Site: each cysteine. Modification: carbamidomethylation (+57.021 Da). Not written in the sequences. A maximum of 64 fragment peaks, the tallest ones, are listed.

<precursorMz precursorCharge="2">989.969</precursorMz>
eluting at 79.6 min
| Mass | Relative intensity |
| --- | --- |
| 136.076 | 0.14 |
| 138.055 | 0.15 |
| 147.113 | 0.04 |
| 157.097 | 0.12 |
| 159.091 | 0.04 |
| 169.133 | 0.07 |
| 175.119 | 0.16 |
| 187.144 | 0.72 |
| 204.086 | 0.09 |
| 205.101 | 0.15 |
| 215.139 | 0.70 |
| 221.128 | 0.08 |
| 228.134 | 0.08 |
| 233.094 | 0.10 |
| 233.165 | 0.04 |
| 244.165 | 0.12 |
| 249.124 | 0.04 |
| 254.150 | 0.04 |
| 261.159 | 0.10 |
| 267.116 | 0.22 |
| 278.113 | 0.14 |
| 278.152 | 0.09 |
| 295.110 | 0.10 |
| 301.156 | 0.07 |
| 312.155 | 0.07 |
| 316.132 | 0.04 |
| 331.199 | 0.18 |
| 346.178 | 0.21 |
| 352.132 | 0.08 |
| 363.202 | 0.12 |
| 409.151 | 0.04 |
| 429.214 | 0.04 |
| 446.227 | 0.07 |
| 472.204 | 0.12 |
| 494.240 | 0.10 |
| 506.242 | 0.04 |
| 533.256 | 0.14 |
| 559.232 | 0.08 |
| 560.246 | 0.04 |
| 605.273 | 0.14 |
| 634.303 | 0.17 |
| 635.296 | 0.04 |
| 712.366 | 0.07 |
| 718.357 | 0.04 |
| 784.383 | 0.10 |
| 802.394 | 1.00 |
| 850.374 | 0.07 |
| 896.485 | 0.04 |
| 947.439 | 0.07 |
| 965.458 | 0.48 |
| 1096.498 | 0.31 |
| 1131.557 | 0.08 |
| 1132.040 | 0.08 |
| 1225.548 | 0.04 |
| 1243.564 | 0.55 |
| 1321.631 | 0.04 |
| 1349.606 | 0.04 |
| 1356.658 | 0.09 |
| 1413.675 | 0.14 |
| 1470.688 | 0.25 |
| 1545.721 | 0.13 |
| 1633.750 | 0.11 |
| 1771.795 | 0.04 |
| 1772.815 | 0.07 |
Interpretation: TIMYGGIFMYPATSDSPK
P(correct): 99%
PTMs: none; Calculated mass: 1977.9216 Da; Intensity explained: 74%; Bond coverage: 15 of 17; Neutral mass: 1977.923 Da; Order taken from the database: T1-I2, P11-A12
Peak identities: 147.113 [y1], 244.165 [y2], 331.199 [y3], 446.227 [y4], 533.256 [y5], 634.303 [y6], 802.394 [y8], 965.458 [y9], 1096.498 [y10], 1243.564 [y11], 1356.658 [y12], 1413.675 [y13], 1470.688 [y14], 1633.750 [y15], 215.139 [b2], 346.178 [b3], 784.383 [y8-18], 947.439 [y9-18], 1225.548 [y11-18], 605.273 [b6-18], 718.357 [b7-18], 187.144 [a2], 228.134 [GGI internal], 233.165 [IF-28 internal], 261.159 [IF internal], 267.116 [MY-28 internal], 278.113 [YGG internal], 295.110 [MY internal], 352.132 [MYG internal], 409.151 [MYGG internal], 472.204 [PATSD internal], 559.232 [PATSDS internal], 136.076 [imm Y]

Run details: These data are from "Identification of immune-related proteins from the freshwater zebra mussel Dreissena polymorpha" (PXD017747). Sample organism: Dreissena polymorpha. The proteins were cleaved with trypsin. The measurements were made on Q Exactive HF.